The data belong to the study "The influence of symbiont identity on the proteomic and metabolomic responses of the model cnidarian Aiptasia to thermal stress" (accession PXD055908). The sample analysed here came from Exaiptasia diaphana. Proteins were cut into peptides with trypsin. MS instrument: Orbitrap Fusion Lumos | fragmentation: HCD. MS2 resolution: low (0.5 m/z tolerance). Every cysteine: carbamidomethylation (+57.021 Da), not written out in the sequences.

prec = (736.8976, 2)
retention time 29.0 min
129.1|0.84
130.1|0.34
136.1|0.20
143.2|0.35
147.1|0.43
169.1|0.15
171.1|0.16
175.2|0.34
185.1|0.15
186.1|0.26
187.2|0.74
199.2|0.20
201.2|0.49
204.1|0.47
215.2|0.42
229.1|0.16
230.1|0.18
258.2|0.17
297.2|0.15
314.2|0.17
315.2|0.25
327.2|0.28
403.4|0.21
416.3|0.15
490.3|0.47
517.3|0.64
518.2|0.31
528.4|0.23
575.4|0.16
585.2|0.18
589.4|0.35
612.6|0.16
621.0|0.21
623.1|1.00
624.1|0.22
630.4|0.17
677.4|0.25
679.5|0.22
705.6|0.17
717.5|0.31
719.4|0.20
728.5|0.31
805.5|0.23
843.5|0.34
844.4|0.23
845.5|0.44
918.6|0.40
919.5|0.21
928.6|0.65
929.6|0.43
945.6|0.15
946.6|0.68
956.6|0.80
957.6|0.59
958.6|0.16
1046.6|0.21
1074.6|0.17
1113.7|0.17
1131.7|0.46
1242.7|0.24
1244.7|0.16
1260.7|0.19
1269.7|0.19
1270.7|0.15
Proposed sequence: no reliable match
Precursor neutral mass: 1471.781 Da